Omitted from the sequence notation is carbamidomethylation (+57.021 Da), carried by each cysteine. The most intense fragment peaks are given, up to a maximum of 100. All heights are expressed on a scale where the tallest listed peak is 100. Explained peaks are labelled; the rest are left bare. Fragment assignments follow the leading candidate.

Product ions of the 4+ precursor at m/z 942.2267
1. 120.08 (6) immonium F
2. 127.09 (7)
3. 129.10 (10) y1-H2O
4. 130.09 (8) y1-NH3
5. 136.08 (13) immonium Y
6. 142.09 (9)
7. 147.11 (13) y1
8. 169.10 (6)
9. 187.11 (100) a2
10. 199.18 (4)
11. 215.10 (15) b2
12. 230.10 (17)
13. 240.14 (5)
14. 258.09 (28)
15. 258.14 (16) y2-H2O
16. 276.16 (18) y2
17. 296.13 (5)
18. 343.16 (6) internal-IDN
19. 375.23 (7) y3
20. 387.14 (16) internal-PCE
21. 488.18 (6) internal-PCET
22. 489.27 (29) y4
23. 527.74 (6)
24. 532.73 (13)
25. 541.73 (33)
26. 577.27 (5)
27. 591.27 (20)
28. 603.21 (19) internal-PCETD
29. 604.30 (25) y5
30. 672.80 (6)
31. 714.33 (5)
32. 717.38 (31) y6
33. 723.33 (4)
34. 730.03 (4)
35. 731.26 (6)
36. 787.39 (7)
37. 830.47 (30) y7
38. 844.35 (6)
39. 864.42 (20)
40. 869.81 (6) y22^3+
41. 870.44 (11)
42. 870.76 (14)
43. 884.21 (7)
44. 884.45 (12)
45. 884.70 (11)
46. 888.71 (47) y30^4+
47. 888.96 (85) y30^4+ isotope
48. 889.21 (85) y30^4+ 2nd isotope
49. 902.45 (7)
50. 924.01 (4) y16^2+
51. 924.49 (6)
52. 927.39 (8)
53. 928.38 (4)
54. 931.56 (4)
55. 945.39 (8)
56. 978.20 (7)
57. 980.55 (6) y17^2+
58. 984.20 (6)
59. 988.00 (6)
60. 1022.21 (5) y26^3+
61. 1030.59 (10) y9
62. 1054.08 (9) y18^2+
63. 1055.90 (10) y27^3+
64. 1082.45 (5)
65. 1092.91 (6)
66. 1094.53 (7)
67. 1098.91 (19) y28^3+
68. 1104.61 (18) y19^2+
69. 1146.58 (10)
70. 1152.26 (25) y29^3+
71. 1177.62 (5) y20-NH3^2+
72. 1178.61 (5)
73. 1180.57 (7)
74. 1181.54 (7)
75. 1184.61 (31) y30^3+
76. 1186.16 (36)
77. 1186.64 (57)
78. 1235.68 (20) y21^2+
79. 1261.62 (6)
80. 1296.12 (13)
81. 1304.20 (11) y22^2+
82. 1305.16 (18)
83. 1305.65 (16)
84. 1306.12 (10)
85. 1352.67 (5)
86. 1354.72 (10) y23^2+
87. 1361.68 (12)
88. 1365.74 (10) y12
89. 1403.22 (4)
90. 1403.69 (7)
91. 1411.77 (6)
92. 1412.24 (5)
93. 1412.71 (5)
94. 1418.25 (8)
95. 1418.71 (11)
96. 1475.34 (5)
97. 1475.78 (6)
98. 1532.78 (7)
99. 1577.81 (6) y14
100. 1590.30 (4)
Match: DVPCETDQLTHVYTFILRPDATYSILIDNVEK - 0.99
Mods: only the fixed ones; Formula: C168H261N41O55S; Precursor mass error: +4.5 ppm; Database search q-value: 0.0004

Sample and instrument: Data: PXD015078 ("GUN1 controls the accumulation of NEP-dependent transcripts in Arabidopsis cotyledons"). Sample organism: Arabidopsis thaliana. Recorded for this sample: strain: Col-0; genotype: wild type; material: seedlings (cotyledons); treatment: lincomycin; time: 6 days after sowing; extract: soluble protein fraction. Proteolytic enzyme: trypsin. MS used: Q Exactive.